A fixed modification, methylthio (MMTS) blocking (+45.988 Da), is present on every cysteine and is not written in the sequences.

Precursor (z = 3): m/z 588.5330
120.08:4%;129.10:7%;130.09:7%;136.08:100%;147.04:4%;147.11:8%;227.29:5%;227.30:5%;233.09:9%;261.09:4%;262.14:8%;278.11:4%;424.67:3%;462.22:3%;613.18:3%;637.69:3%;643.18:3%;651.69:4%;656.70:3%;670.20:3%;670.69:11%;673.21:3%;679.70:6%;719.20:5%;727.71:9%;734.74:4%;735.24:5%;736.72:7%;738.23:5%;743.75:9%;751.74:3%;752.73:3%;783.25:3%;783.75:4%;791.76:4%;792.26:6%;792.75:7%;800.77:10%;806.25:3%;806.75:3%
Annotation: 136.08 (imm. Y), 800.77 (y13++), 743.75 (y12++), 147.11 (y1+), 262.14 (y2+), 130.09 (y1-NH3+), 129.10 (y1-H2O+), 792.75 (y13-NH3++ isotope), 792.26 (y13-NH3++), 735.24 (y12-H2O++ isotope), 791.76 (y13-H2O++), 734.74 (y12-H2O++), 120.08 (imm. F), 278.11 (b2+), 261.09 (b2-NH3+), 462.22 (y4+), 656.70 (y10-H2O++)
Sequences that fit:
#1 YNGVFQECCQAEDK and a calcium ion in place of two protons (+37.947 Da), position not fixed by the fragments, 0.40
Measured neutral mass: 1762.577 Da

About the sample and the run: Sample species: Arabidopsis thaliana. The sample: strain: Col-0; material: seedlings, 7-day-old; extract: streptavidin pull-down of biotinylated proteins, on-bead trypsin digest. The proteins had been digested by trypsin. Instrument used: Orbitrap Exploris 480. Fragmentation used: HCD.